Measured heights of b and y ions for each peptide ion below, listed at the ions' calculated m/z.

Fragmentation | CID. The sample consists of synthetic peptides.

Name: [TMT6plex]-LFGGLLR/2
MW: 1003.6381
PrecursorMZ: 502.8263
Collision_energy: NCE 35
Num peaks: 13
175.1190 31 y1
229.6579 3 y4++
288.2030 46 y2
343.2543 31 b1
401.2871 1 y3
458.3085 4 y4
490.3227 10 b2
515.3300 14 y5
547.3442 4 b3
604.3656 24 b4
662.3984 57 y6
717.4497 100 b5
830.5338 67 b6

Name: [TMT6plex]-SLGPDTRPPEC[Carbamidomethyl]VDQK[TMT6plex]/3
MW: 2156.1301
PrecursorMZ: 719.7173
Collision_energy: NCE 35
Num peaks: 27
317.2022 5 b1
376.2757 7 y1
430.2863 6 b2
478.7718 5 b7++
487.3078 12 b3
504.3343 28 y2
575.8245 1 b9++
584.3605 1 b4
601.3079 15 y8++
619.3613 5 y3
640.3458 9 b10++
679.3584 4 y9++
699.3875 100 b5
729.8823 85 y10++
787.3958 2 y11++
800.4351 2 b6
827.4088 47 b13++
835.9221 3 y12++
864.4329 8 y13++
878.4603 8 y5
891.4381 3 b14++
920.9749 6 y14++
956.5363 6 b7
1007.5029 2 y6
1104.5557 1 y7
1201.6084 14 y8
1279.6843 1 b10

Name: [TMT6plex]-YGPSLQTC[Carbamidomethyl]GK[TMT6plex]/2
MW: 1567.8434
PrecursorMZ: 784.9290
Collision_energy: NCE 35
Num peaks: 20
376.2757 13 y1
393.2336 39 b1
433.2972 15 y2
450.2550 26 b2
547.3077 2 b3
560.3051 2 y8++
588.8159 5 y9++
593.3278 18 y3
634.3398 13 b4
694.3755 50 y4
747.4238 17 b5
822.4341 23 y5
875.4824 33 b6
935.5182 9 y6
976.5301 12 b7
1022.5502 6 y7
1119.6029 37 y8
1136.5608 7 b8
1176.6244 100 y9
1193.5823 7 b9

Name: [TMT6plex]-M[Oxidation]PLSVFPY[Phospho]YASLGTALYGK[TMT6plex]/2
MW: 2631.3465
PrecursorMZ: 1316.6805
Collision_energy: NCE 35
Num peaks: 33
376.2757 4 y1
377.2056 5 b1
433.2972 9 y2
474.2584 1 b2
587.3424 10 b3
596.3605 15 y3
674.3745 11 b4
709.4446 46 y4
773.4429 35 b5
780.4817 10 y5
856.9285 67 y13++
881.5294 6 y6
920.5113 57 b6
930.4628 4 y14++
938.5508 30 y7
1017.5640 1 b7
1023.5129 2 y16++
1051.6349 10 y8
1080.0551 4 y17++
1128.5814 12 y18++
1138.6670 15 y9
1209.7041 15 y10
1260.5938 10 b8
1372.7673 10 y11
1423.6571 4 b9
1494.6942 5 b10
1615.7970 8 y12
1694.8103 20 b12
1712.8499 100 y13
1751.8317 2 b13
1859.9182 66 y14
1923.9165 2 b15
1958.9867 6 y15

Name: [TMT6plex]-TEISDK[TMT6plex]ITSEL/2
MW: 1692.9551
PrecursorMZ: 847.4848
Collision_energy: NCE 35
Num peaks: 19
331.2179 5 b1
460.2605 21 b2
566.8344 18 b6++
573.3445 11 b3
617.8582 1 y9++
623.3764 24 b7++
660.3766 8 b4
673.9002 33 b8++
717.4162 16 b9++
775.4035 77 b5
781.9375 100 b10++
919.5662 62 y6
1034.5931 6 y7
1121.6251 17 y8
1132.6614 2 b6
1234.7092 14 y9
1245.7455 3 b7
1346.7932 1 b8
1363.7518 6 y10

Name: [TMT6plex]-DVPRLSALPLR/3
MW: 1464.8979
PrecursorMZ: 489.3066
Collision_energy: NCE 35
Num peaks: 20
175.1190 20 y1
288.2030 1 y2
345.1971 80 b1
349.2133 42 b4++
385.2558 24 y3
405.7554 1 b5++
444.2656 33 b2
449.2714 6 b6++
463.3007 4 y8++
498.3398 13 y4
511.8271 9 y9++
541.3184 59 b3
561.3613 100 y10++
569.3770 19 y5
589.8584 43 b9++
646.4004 65 b10++
656.4090 63 y6
769.4930 27 y7
968.5726 1 b7
1081.6567 4 b8

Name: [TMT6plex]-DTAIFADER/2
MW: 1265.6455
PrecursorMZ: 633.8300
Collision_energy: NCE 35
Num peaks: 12
304.1616 53 y2
345.1971 6 b1
446.2448 3 b2
490.2256 1 y4
517.2819 14 b3
750.3781 2 y6
777.4344 10 b5
821.4152 2 y7
848.4716 7 b6
922.4629 7 y8
963.4985 100 b7
1092.5410 9 b8

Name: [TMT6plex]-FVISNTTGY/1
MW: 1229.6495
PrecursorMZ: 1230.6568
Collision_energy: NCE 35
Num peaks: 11
377.2386 38 b1
476.3070 100 b2
589.3911 97 b3
642.2729 1 y6
676.4232 44 b4
755.3570 2 y7
790.4661 47 b5
854.4254 2 y8
891.5137 48 b6
992.5614 34 b7
1049.5829 26 b8